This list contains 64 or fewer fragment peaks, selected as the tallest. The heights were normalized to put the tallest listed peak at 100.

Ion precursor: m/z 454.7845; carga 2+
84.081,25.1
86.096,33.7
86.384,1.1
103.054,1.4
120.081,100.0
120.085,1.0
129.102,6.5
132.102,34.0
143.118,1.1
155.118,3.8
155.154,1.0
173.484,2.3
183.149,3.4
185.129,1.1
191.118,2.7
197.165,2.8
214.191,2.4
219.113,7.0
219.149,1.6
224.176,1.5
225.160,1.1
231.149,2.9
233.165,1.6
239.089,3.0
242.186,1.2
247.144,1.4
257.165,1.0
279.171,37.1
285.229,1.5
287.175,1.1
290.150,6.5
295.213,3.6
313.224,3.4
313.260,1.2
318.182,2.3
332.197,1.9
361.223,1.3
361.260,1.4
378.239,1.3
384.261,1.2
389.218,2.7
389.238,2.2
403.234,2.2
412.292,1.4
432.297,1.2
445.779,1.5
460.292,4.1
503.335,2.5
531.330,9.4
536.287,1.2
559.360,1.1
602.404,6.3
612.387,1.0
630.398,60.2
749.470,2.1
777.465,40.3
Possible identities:
1. KLAFAVFL (confidence 99%)
Modified residues: none
Molecular formula: C47H73N9O9
Calculated mass: 907.5531 Da
Error: +1.5 ppm
Bonds covered: 6 of 7
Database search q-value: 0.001
Taxon: Homo sapiens
Stretches of unproven order: K1-L2
Fragment annotation:
mz,ion
84.08,imm(K-NH3)
86.10,imm(L/I)
120.08,imm(F)
132.10,y1+
185.13,int LA
191.12,int AF-CO
214.19,a2+
219.11,int AF
219.15,int VF-CO
224.18,b2-H2O+
225.16,b2-NH3+
242.19,b2+
247.14,int VF
257.17,b5-H2O++
279.17,y2+
285.23,a3+
290.15,int AFA
295.21,b3-H2O+
313.22,b3+
318.18,int FAV
332.20,int LAF
378.24,y3+
389.22,int AFAV
389.24,b7++
403.23,int LAFA
432.30,a4+
445.78,prec-H2O++
460.29,b4+
503.34,a5+
531.33,b5+
602.40,a6+
612.39,b6-H2O+
630.40,b6+
749.47,a7+
777.47,b7+

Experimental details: Sample source (organism): Homo sapiens. Experimental condition: run type: fraction series; strain: SK-N-MC expressing HLA-A*02:01; material: cells; health: Ewing sarcoma; treatment: interferon gamma; dose: 100 IU/mL; time: 24 h; extract: HLA class I peptides (bb7.2 immunoprecipitation); fraction: 5. These peptides were analyzed without prior protease digestion. Fragment spectra were generated by HCD and measured on Orbitrap Fusion.